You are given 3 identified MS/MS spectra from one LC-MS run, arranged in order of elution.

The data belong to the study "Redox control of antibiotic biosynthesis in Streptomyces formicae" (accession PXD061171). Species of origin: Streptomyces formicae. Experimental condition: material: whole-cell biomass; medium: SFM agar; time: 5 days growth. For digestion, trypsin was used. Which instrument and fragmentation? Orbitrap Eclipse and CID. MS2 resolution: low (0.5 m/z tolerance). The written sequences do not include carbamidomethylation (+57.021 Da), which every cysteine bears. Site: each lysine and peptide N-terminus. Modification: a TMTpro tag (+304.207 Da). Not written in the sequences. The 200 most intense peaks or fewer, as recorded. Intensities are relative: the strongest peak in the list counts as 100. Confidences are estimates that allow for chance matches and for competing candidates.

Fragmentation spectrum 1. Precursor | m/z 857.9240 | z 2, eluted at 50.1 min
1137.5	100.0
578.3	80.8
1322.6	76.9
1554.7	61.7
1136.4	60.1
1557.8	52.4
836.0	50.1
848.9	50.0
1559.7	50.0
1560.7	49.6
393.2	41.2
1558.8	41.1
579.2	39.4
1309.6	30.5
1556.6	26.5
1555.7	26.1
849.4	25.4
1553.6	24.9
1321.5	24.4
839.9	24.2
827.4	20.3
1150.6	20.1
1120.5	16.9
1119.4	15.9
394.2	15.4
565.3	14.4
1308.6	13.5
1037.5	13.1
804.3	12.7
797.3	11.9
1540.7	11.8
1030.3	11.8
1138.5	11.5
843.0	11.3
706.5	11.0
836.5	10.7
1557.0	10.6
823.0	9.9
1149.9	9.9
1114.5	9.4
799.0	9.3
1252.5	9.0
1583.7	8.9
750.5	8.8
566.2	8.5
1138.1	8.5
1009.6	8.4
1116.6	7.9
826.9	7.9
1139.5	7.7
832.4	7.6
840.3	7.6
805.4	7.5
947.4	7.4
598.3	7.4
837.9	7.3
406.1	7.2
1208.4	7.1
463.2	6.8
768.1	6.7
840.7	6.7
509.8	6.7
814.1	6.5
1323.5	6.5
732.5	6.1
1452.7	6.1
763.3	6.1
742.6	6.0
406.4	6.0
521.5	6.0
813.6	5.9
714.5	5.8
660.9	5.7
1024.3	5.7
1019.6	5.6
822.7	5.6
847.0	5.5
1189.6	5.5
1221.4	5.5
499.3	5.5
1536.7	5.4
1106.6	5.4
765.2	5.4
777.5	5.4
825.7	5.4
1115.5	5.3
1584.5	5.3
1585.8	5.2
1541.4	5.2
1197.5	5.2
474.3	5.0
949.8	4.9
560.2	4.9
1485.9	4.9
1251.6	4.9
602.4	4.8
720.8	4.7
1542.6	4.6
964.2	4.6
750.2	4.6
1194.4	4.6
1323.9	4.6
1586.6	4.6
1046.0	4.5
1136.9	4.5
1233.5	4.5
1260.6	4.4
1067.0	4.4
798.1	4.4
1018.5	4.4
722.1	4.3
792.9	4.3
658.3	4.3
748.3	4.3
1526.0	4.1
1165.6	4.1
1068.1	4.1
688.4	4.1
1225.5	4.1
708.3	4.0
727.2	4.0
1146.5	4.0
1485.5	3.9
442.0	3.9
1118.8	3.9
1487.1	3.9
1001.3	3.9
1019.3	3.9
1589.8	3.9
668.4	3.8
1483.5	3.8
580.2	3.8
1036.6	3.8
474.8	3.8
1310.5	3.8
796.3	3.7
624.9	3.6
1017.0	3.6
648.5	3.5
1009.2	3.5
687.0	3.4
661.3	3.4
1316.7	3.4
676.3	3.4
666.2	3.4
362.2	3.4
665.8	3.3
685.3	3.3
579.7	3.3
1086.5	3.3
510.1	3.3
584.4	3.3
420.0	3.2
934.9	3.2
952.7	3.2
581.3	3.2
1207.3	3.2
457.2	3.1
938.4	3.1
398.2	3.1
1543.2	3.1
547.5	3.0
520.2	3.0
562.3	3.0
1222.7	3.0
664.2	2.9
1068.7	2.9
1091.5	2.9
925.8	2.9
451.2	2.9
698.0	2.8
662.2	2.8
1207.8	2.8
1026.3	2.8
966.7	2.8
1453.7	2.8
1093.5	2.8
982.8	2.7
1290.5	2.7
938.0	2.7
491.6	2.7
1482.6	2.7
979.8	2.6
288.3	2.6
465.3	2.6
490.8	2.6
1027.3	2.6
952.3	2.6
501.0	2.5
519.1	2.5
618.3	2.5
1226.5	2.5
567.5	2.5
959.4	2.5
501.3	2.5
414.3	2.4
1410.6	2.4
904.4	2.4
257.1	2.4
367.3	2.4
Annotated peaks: 393.2 (y3), 394.2 (y3 isotope), 463.2 (b2), 565.3 (y5), 578.3 (b3), 579.2 (b3 isotope), 688.4 (b4-H2O), 706.5 (b4), 763.3 (b5), 832.4 (y8-H2O), 836.5 (a6), 947.4 (b7-H2O), 1018.5 (b8-H2O), 1036.6 (b8), 1119.4 (y11-NH3), 1136.4 (y11), 1308.6 (y13), 1321.5 (b11), 1452.7 (b12), 1453.7 (b12 isotope)
Likeliest peptide: TGDQGTTALGDMSR with an M+1 precursor - 99%
Mods: only the fixed ones | Molecular formula: C62[13C]7H117N19[15N]2O27S | Protein: Corrinoid adenosyltransferase (KY5_5498c, A0A291QG72) | Position in protein: 11-24 | Species: Streptomyces formicae | Order not fixed by the main ion series: T6-A8, G10-D11, S13-R14

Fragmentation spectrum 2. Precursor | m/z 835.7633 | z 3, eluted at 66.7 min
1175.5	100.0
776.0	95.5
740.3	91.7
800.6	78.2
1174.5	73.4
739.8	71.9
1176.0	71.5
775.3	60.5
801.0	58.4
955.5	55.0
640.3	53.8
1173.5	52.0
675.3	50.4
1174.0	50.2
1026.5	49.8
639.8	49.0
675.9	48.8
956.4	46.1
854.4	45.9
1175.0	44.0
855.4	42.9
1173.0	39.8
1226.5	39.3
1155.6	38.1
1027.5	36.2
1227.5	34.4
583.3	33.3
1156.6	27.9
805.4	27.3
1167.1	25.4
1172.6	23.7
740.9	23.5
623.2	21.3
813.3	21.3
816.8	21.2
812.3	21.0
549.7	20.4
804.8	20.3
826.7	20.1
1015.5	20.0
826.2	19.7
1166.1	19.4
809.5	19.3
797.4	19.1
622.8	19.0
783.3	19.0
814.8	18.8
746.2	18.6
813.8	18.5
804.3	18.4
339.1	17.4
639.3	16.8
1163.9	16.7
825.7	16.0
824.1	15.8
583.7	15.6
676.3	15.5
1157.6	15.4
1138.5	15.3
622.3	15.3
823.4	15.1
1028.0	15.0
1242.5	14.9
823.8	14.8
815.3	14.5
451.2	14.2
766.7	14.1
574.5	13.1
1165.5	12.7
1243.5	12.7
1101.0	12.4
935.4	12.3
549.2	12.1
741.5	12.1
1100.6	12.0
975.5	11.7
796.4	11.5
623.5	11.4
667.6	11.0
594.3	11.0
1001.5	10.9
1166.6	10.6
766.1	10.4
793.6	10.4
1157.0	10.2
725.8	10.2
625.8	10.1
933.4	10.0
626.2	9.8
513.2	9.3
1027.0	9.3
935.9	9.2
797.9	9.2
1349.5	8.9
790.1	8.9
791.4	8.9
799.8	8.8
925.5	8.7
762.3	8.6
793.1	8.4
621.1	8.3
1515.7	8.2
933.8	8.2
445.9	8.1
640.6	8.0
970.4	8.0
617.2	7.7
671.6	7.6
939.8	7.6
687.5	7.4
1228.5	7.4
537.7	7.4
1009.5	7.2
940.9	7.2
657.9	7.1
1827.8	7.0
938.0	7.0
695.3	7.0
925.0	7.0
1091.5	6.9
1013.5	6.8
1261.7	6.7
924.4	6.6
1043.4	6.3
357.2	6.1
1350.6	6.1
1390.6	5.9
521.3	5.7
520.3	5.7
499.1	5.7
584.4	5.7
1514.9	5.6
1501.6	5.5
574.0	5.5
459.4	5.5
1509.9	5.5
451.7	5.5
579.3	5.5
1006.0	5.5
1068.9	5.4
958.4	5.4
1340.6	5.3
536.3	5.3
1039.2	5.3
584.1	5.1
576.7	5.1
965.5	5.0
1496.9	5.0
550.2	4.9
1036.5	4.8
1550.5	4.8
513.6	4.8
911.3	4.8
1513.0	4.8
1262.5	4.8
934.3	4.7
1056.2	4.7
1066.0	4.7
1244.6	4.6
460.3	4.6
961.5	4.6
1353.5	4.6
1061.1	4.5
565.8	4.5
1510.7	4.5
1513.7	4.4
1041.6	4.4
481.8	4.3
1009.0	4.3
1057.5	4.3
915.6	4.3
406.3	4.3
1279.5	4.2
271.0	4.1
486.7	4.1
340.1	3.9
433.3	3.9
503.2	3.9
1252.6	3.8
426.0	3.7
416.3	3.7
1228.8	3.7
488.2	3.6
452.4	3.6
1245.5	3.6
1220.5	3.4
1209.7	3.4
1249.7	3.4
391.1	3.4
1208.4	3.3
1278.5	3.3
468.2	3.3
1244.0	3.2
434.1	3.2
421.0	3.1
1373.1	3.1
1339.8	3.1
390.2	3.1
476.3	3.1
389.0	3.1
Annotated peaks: 339.1 (b3++), 357.2 (y3-H2O), 406.3 (b1), 476.3 (y4), 583.3 (b7++), 639.3 (y5), 639.8 (b8++), 675.3 (b9++), 739.8 (b10++), 775.3 (b11++), 797.4 (y7), 805.4 (b4), 826.2 (b12++), 854.4 (y8), 933.4 (b15++), 955.5 (y9), 1015.5 (b16++), 1026.5 (y10), 1138.5 (y11-NH3), 1155.6 (y11), 1156.6 (y11 isotope), 1165.5 (b19++ or b7), 1261.7 (b8-NH3), 1262.5 (b8-NH3 isotope), 1339.8 (y13)
Likeliest peptide: TRDQLSCIAEATGGTYTSIR with an M+1 precursor - 99%
Mods: only the fixed ones | Molecular formula: C98[13C]7H175N29[15N]2O37S | Protein: Putative secreted protein (KY5_6592c, A0A291QIJ2) | Position in protein: 202-221 | Species: Streptomyces formicae | Order not fixed by the main ion series: R2-D3, L5-C7, G14-T15, T17-R20

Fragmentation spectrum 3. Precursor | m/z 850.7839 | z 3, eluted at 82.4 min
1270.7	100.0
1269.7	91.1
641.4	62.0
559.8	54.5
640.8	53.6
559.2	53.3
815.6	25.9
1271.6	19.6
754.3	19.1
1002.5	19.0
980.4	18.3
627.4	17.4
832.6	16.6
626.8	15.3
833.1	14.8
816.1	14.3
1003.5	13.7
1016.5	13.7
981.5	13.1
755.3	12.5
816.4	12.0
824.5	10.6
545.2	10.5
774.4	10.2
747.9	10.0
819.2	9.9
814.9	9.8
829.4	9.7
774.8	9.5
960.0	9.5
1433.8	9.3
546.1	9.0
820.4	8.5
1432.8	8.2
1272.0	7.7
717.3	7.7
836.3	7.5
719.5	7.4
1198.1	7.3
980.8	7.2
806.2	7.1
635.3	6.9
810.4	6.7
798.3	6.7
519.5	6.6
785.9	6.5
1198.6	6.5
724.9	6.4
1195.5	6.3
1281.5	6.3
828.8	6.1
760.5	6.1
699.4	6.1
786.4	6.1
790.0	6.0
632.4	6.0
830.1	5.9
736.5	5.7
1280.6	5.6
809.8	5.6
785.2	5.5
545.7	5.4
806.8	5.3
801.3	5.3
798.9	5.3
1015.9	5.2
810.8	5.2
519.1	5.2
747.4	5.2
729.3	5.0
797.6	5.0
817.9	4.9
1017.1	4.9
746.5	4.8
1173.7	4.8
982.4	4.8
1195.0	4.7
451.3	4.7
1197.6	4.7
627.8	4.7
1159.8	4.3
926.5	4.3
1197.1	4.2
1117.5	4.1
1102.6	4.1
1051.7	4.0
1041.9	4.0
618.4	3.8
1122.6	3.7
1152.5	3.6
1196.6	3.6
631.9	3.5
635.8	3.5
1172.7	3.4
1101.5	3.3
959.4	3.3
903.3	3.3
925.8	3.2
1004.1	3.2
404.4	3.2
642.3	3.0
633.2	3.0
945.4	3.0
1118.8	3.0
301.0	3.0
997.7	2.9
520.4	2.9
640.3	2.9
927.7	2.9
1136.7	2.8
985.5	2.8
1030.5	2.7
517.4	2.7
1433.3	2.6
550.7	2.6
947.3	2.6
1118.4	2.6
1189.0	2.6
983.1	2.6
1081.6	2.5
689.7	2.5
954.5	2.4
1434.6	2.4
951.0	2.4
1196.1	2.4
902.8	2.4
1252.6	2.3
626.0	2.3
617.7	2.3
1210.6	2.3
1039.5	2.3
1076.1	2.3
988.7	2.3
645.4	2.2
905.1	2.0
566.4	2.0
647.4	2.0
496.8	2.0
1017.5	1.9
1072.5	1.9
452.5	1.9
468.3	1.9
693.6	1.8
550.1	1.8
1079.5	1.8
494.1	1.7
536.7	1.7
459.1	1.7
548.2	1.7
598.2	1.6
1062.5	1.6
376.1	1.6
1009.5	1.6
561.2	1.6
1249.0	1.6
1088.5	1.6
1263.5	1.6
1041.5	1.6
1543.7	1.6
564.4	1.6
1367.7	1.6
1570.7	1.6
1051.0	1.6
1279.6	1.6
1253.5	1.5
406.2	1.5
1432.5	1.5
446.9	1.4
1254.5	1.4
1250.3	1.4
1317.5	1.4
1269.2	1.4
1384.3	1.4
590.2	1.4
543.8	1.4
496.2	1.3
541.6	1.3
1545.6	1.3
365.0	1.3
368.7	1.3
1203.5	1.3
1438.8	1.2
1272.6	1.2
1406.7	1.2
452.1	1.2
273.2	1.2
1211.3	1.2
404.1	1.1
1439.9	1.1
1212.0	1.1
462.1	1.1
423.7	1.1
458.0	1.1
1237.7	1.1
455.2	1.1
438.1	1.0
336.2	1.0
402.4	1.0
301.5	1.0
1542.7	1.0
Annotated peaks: 519.1 (y5), 559.2 (b7++), 626.8 (y13-NH3++ or y13-H2O++), 632.4 (y6), 633.2 (y6 isotope), 635.3 (y13++), 640.8 (b8++), 754.3 (b4), 774.4 (b11++), 816.4 (y8), 945.4 (y9), 960.0 (b15++), 980.4 (b6), 1002.5 (y10), 1003.5 (y10 isotope), 1016.5 (b16++), 1101.5 (y11), 1117.5 (b7), 1118.4 (b7 isotope), 1172.7 (y12), 1269.7 (y13), 1280.6 (b8), 1432.8 (y14)
Likeliest peptide: YGTQPEHYPAVGEALIGSLSR with an M+1 precursor - 99%
Mods: only the fixed ones | Molecular formula: C108[13C]7H178N28[15N]2O35 | Protein: nitric oxide dioxygenase (KY5_4021c, A0A291QBF7) | Position in protein: 228-248 | Species: Streptomyces formicae | Order not fixed by the main ion series: Y1-Q4, P5-E6, A14-L15, G17-R21